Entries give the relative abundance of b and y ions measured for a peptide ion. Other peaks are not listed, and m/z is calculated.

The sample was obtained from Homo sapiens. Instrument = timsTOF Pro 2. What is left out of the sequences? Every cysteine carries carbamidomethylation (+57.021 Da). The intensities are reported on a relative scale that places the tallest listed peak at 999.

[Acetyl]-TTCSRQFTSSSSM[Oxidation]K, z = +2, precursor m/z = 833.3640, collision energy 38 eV
294.148 = 834 (y2+)
381.180 = 863 (y3+)
555.244 = 388 (y5+)
642.276 = 999 (y6+)
743.324 = 592 (y7+)
776.336 = 679 (b6+)
923.404 = 601 (b7+)
1018.451 = 485 (y9+)
1024.452 = 485 (b8+)
1198.516 = 262 (b10+)
1285.548 = 194 (b11+)

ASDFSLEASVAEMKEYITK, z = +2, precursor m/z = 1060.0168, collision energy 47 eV
248.160 = 819 (y2+)
421.172 = 505 (b4+)
508.204 = 797 (b5+)
621.288 = 932 (b6+)
653.350 = 775 (y5+)
821.368 = 640 (b8+)
908.400 = 909 (b9+)
912.486 = 763 (y7+)
1041.529 = 674 (y8+)
1078.505 = 393 (b11+)
1112.566 = 471 (y9+)
1211.634 = 640 (y10+)
1369.703 = 999 (y12+)

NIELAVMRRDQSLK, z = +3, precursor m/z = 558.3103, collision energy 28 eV
228.134 = 33 (b2+)
347.229 = 32 (y3+)
357.177 = 108 (b3+)
373.711 = 40 (y6++)
470.261 = 32 (b4+)
475.287 = 54 (y4+)
517.282 = 43 (y8++)
541.298 = 49 (b5+)
566.816 = 57 (y9++)
590.314 = 45 (y5+)
599.822 = 14 (b10++)
602.335 = 153 (y10++)
658.877 = 313 (y11++)
663.851 = 35 (b11++)
707.367 = 45 (b12++)
723.398 = 999 (y12++)
746.416 = 35 (y6+)
763.909 = 109 (b13++)
779.940 = 101 (y13++)
1203.663 = 27 (y10+)
1413.727 = 30 (b12+)

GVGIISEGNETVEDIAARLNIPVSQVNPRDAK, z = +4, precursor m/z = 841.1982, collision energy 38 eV
327.203 = 999 (b4+)
440.287 = 743 (b5+)
464.254 = 218 (y8++)
507.770 = 402 (y9++)
527.319 = 364 (b6+)
557.304 = 157 (y10++)
586.331 = 495 (y5+)
605.831 = 961 (y11++)
656.361 = 431 (b7+)
700.374 = 312 (y6+)
713.383 = 146 (b8+)
775.936 = 262 (y14++)
799.442 = 338 (y7+)
827.426 = 288 (b9+)
889.505 = 189 (y16++)
925.024 = 210 (y17++)
927.501 = 248 (y8+)
956.468 = 125 (b10+)
981.566 = 294 (y18++)
1014.533 = 527 (y9+)
1020.024 = 449 (b20++)
1039.079 = 253 (y19++)
1057.516 = 146 (b11+)
1076.566 = 483 (b21++)
1103.601 = 649 (y20++)
1113.601 = 137 (y10+)
1125.092 = 300 (b22++)
1153.135 = 291 (y21++)
1203.659 = 344 (y22++)
1210.654 = 70 (y11+)
1268.180 = 329 (y23++)
1285.627 = 117 (b13+)
1323.738 = 189 (y12+)
1353.712 = 367 (y25++)
1400.654 = 122 (b14+)
1437.781 = 210 (y13+)
1550.865 = 201 (y14+)

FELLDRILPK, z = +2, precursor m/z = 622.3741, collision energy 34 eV
244.166 = 999 (y2+)
277.118 = 405 (b2+)
390.202 = 241 (b3+)
618.313 = 317 (b5+)
626.435 = 458 (y5+)
741.462 = 317 (y6+)
774.414 = 711 (b6+)
854.546 = 546 (y7+)
887.499 = 447 (b7+)
967.630 = 206 (y8+)
1000.583 = 652 (b8+)
1096.672 = 259 (y9+)

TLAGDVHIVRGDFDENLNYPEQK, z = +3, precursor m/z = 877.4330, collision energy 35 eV
286.176 = 214 (b3+)
501.267 = 434 (y4+)
557.293 = 357 (b6+)
617.831 = 126 (b12++)
694.352 = 521 (b7+)
748.878 = 263 (b14++)
778.373 = 362 (y6+)
862.897 = 296 (y14++)
891.457 = 379 (y7+)
906.504 = 626 (b9+)
926.963 = 533 (b17++)
1037.503 = 313 (y17++)
1144.551 = 456 (y19++)
1173.062 = 434 (y20++)
1208.580 = 999 (y21++)

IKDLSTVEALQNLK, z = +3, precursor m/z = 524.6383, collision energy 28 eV
357.213 = 543 (b3+)
374.240 = 999 (y3+)
470.297 = 558 (b4+)
479.266 = 803 (b9++)
502.298 = 391 (y4+)
557.329 = 709 (b5+)
615.382 = 717 (y5+)
658.377 = 702 (b6+)
686.420 = 927 (y6+)
713.401 = 659 (b13++)
757.445 = 456 (b7+)
815.462 = 956 (y7+)
886.488 = 695 (b8+)
914.531 = 644 (y8+)
957.525 = 601 (b9+)
1015.578 = 326 (y9+)
1102.610 = 174 (y10+)